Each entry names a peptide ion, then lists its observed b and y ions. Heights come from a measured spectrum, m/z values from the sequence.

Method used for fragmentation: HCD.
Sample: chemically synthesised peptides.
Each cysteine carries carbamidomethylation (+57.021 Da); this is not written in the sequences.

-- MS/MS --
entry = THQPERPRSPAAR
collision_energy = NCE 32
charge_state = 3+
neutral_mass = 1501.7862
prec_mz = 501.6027
175.119 [128] "y1+";
239.114 [898] "b2+";
367.172 [397] "b3+";
377.720 [151] "y7++";
455.770 [388] "y8++";
501.278 [101] "y5+";
568.818 [1000] "y10++";
593.268 [107] "b5+";
632.847 [726] "y11++";
664.845 [159] "b12++"

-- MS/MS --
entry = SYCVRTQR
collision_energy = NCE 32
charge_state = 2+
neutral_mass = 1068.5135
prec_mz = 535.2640
175.119 [1000] "y1+";
251.103 [526] "b2+";
330.201 [69] "y5++";
404.225 [357] "y3+";
410.216 [218] "y6++";
411.133 [429] "b3+";
666.303 [83] "b5+";
895.409 [609] "b7+"

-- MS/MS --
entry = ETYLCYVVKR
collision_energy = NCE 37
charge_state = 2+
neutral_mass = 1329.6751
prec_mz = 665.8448
175.119 [348] "y1+";
231.098 [161] "b2+";
303.214 [120] "y2+";
332.711 [4] "y5++";
394.161 [76] "b3+";
402.282 [187] "y3+";
412.726 [97] "y6++";
469.268 [68] "y7++";
501.351 [244] "y4+";
507.245 [11] "b4+";
550.800 [30] "y8++";
601.324 [11] "y9++";
664.414 [472] "y5+";
824.445 [1000] "y6+";
937.529 [461] "y7+";
1100.592 [207] "y8+";
1201.640 [13] "y9+"

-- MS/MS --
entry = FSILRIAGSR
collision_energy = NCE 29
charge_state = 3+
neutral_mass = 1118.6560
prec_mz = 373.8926
175.119 [45] "y1+";
235.108 [35] "b2+";
319.172 [25] "y3+";
330.201 [31] "y6++";
386.743 [192] "y7++";
390.210 [51] "y4+";
443.285 [409] "y8++";
486.801 [1000] "y9++";
503.294 [75] "y5+";
617.377 [6] "b5+";
730.461 [6] "b6+"

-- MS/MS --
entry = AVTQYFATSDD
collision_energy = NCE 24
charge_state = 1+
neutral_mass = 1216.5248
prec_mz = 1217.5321
171.113 [25] "b2+";
249.072 [9] "y2+";
272.160 [23] "b3+";
336.104 [24] "y3+";
400.219 [163] "b4+";
437.151 [91] "y4+";
508.189 [85] "y5+";
563.282 [743] "b5+";
655.257 [588] "y6+";
710.351 [866] "b6+";
781.388 [1000] "b7+";
818.320 [430] "y7+";
882.436 [833] "b8+";
946.379 [135] "y8+";
969.468 [218] "b9+";
1047.427 [192] "y9+";
1084.495 [223] "b10+"

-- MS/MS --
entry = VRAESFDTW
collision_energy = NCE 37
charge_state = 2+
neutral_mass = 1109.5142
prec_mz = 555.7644
205.097 [474] "y1+";
256.177 [56] "b2+";
272.148 [5] "b5++";
306.145 [179] "y2+";
327.214 [21] "b3+";
453.719 [8] "b8++";
456.257 [143] "b4+";
543.289 [193] "b5+";
690.357 [122] "b6+";
805.384 [1000] "b7+";
906.432 [103] "b8+"

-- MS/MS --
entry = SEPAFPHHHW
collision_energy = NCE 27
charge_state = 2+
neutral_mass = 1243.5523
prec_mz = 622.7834
205.097 [16] "y1+";
217.082 [103] "b2+";
314.135 [19] "b3+";
342.156 [55] "y2+";
357.167 [14] "y5++";
385.172 [49] "b4+";
430.701 [42] "y6++";
466.220 [18] "y7++";
479.215 [53] "y3+";
514.746 [1000] "y8++";
520.738 [9] "b9++";
532.240 [48] "b5+";
579.267 [6] "y9++";
616.274 [30] "y4+";
713.327 [321] "y5+";
766.352 [7] "b7+";
860.395 [94] "y6+";
903.411 [17] "b8+";
931.432 [45] "y7+";
1028.485 [220] "y8+";
1040.470 [13] "b9+"